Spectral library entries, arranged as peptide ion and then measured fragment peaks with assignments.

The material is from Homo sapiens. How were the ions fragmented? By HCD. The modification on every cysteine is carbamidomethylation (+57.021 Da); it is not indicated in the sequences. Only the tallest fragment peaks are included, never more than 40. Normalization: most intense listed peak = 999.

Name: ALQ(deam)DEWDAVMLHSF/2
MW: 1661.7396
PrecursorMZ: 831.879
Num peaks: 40
185.13 357 b2
225.10 55 int HS
227.07 56
245.08 91 int Q(deam)D
251.15 89 int LH
314.17 80 b3
356.11 86 int Q(deam)DE-H2O
358.71 131
372.17 129 y3-H2O
374.12 102 int Q(deam)DE
382.19 114 int MLH
390.18 495 y3
429.20 151 b4
503.26 212 y4
558.24 101 b5
616.29 74 y5-H2O
619.36 141
634.30 382 y5
639.33 71
667.33 77
716.41 999
728.26 65
733.37 153 y6
744.32 64 b6
754.36 83
804.40 204 y7
827.44 67
844.47 201
853.40 60
859.35 61 b7
901.41 71 y8-H2O
919.43 342 y8
940.43 76
957.55 129
1105.51 383 y9
1234.56 82 y10
1261.54 60
1349.58 219 y11
1460.63 59 y12-H2O
1478.63 149 y12
Confidence: confident, 99%

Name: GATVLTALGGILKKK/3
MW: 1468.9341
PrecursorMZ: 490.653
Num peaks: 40
120.08 45
129.07 57 b2
129.10 203 y1-H2O
130.09 53 y1-NH3
136.08 49
147.11 102 y1
173.09 46 int AT
173.13 313 int TV-CO
183.11 42 int TV-H2O
185.17 51
192.10 253
197.13 56 int LT-H2O
201.12 177 int TV
212.10 181 b3-H2O
215.14 54 int LT
230.11 186 b3
242.19 43 int LK
268.17 102
275.21 103 y2
283.18 262
311.17 109 b4-H2O
320.99 999
322.99 99
372.26 54 y7 2+
428.80 87 y8 2+
464.32 184 y9 2+
484.65 90 parent-H2O 3+
505.84 51 y10-H2O 2+
514.84 454 y10 2+
516.39 55 y4
562.38 141 y11-H2O 2+
571.39 746 y11 2+
596.34 44 b7-H2O
620.92 152 y12 2+
671.44 243 y13 2+
686.49 104 y6
743.51 371 y7
856.59 175 y8
927.63 113 y9
1028.68 45 y10
Confidence: confident, 99%

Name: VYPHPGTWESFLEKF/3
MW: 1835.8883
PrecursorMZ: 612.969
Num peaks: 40
110.07 172 Imm-H
120.08 180 Imm-F
129.10 376
130.06 67
136.08 999 Imm-Y
159.09 91 Imm-W
162.10 65
166.06 290
195.09 59
207.13 143
235.12 840 int PH
235.14 844 a2
239.11 233
240.13 240 int EK-H2O
258.14 114 int EK
263.14 145 b2
294.18 225 y2
352.20 133
405.21 59 y3-H2O
423.22 84 y3
536.31 121 y4
571.25 58
607.33 80
663.87 69
670.83 63 y11 2+
676.32 61 int PHPGTW
680.36 60
683.37 73 y5
735.40 75
744.41 202
770.41 140 y6
782.92 150
787.88 82 y13 2+
788.38 101 y13 2+ isotope
800.95 152
805.36 110
1047.48 66
1175.57 59
1281.58 78
1340.65 441 y11
Confidence: confident, 99%